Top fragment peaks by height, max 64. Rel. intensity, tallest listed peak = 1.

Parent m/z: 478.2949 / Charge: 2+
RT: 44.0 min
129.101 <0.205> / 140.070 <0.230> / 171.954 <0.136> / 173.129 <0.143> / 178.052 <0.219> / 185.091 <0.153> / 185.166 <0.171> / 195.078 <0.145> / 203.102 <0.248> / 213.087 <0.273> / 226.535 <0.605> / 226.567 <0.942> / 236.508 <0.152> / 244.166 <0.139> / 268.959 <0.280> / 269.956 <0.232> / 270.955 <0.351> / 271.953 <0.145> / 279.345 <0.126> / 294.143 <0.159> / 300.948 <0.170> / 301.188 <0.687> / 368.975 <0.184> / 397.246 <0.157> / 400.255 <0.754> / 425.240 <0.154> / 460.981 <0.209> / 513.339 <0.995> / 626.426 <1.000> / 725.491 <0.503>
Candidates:
#1 ETVIIVGPK [0.99]
PTMs: none
Calculated mass: 954.5750 Da
Precursor error: +0.3 ppm
Intensity explained: 50%
Backbone bonds with an ion: 6 of 8
Source protein: Phosphate propanoyltransferase (pduL, A0A7V4NFQ9)
Residues the ladder does not order: E1-T2, P8-K9
Interpreted peaks:
y1-H2O: 129.10
a2: 203.10
b2-H2O: 213.09
y2: 244.17
y3: 301.19
y4: 400.26
b4-H2O: 425.24
y5: 513.34
y6: 626.43
y7: 725.49

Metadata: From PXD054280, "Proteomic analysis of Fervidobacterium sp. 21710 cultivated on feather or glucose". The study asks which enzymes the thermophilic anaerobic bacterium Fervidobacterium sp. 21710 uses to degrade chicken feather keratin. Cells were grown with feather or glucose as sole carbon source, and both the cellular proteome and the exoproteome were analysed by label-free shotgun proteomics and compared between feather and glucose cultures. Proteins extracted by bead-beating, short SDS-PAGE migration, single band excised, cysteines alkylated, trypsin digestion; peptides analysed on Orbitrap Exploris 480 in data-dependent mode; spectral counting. The sample: organism: Fervidobacterium sp; strain: DSM 21710; genome: CP126500. The protease used was trypsin. Acquisition instrument: Orbitrap Exploris 480.